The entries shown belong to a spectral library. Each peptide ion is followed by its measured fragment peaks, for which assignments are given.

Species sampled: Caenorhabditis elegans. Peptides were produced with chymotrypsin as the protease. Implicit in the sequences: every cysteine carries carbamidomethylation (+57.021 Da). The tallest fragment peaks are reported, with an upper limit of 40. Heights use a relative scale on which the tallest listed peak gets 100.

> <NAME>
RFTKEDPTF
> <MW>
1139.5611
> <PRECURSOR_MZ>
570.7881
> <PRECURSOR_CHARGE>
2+
| m/z | norm. int. | ion |
| :-: | :-: | :-: |
| 116.071 | 4 |  |
| 120.080 | 9 | Imm-F |
| 129.102 | 20 |  |
| 136.076 | 8 |  |
| 165.055 | 7 |  |
| 166.086 | 7 | y1 |
| 171.113 | 10 | internal PT-CO |
| 181.097 | 3 | internal PT-H2O |
| 182.081 | 14 |  |
| 199.108 | 19 | internal PT |
| 201.124 | 6 |  |
| 217.118 | 4 |  |
| 256.093 | 4 |  |
| 267.134 | 13 | y2 |
| 364.187 | 19 | y3 |
| 405.223 | 6 | b3 |
| 422.252 | 6 |  |
| 474.252 | 5 |  |
| 533.320 | 10 | b4 |
| 541.346 | 4 |  |
| 634.369 | 7 | a5 |
| 644.352 | 11 | b5-H2O |
| 662.363 | 15 | b5 |
| 669.406 | 5 |  |
| 705.406 | 9 |  |
| 717.298 | 3 |  |
| 731.385 | 5 |  |
| 759.379 | 15 | b6-H2O |
| 777.391 | 100 | b6 |
| 833.416 | 16 |  |
| 843.405 | 8 |  |
| 860.427 | 10 |  |
| 874.444 | 14 | b7 |
| 878.438 | 17 |  |
| 888.424 | 3 |  |
| 939.467 | 4 |  |
| 957.482 | 8 | b8-H2O |
| 975.491 | 15 | b8 |
| 993.501 | 10 |  |
| 1122.561 | 10 |  |
Reliability: 0.99

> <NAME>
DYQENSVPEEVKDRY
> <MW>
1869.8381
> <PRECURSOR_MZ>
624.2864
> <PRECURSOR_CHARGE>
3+
| m/z | norm. int. | ion |
| :-: | :-: | :-: |
| 191.082 | 2 |  |
| 199.108 | 3 |  |
| 202.082 | 3 | internal NS |
| 226.083 | 2 | internal EN-H2O |
| 233.092 | 2 |  |
| 240.098 | 2 | internal QE-H2O |
| 244.093 | 3 | internal EN |
| 251.103 | 38 | a2 |
| 258.109 | 3 | internal QE |
| 279.098 | 5 | b2 |
| 283.141 | 2 | internal NSV-H2O |
| 295.104 | 2 |  |
| 301.151 | 2 | internal NSV |
| 302.151 | 6 |  |
| 313.115 | 6 | internal ENS-H2O |
| 331.126 | 3 | internal ENS |
| 338.183 | 7 | y2 |
| 355.125 | 2 |  |
| 407.156 | 2 | b3 |
| 424.147 | 6 |  |
| 441.173 | 2 |  |
| 453.210 | 3 | y3 |
| 455.214 | 2 | internal VPEE |
| 540.243 | 3 |  |
| 581.305 | 7 | y4 |
| 607.308 | 2 |  |
| 680.375 | 7 | y5 |
| 720.381 | 4 |  |
| 791.405 | 2 | y6-H2O |
| 809.417 | 11 | y6 |
| 872.449 | 7 |  |
| 918.479 | 2 |  |
| 938.459 | 9 | y7 |
| 946.474 | 5 |  |
| 1017.503 | 2 | y8-H2O |
| 1018.488 | 3 | y8-NH3 |
| 1035.512 | 100 | y8 |
| 1134.580 | 4 | y9 |
| 1221.611 | 3 | y10 |
| 1574.749 | 4 | y13-H2O |
Reliability: 0.99

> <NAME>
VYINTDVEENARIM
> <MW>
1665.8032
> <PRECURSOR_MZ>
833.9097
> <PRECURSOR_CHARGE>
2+
| m/z | norm. int. | ion |
| :-: | :-: | :-: |
| 216.098 | 10 | internal NT |
| 228.135 | 11 | internal IN |
| 235.144 | 88 | a2 |
| 249.160 | 13 | internal YI-CO |
| 263.140 | 70 | b2 |
| 277.155 | 5 | internal YI |
| 325.163 | 3 |  |
| 329.182 | 3 | internal INT |
| 331.126 | 5 | internal NTD |
| 376.224 | 4 | b3 |
| 391.199 | 4 | internal YIN |
| 419.245 | 8 | y3 |
| 430.194 | 3 | internal NTDV |
| 444.210 | 4 | internal INTD |
| 490.281 | 9 | y4 |
| 587.299 | 3 | y5-NH3 |
| 600.275 | 3 |  |
| 604.325 | 21 | y5 |
| 699.343 | 4 |  |
| 733.368 | 35 | y6 |
| 814.371 | 4 |  |
| 844.400 | 6 | y7-H2O |
| 862.411 | 57 | y7 |
| 915.419 | 5 |  |
| 961.479 | 68 | y8 |
| 1029.463 | 7 |  |
| 1059.482 | 5 | y9-NH3 |
| 1076.506 | 53 | y9 |
| 1114.553 | 4 |  |
| 1142.543 | 5 |  |
| 1159.542 | 6 |  |
| 1177.552 | 55 |  |
| 1256.564 | 4 |  |
| 1273.587 | 18 | y11-H2O |
| 1291.597 | 100 | y11 |
| 1302.565 | 5 |  |
| 1386.672 | 5 | b12-H2O |
| 1387.655 | 11 | b12-NH3 |
| 1404.680 | 47 | b12 |
| 1567.741 | 3 | y13 |
Reliability: 0.99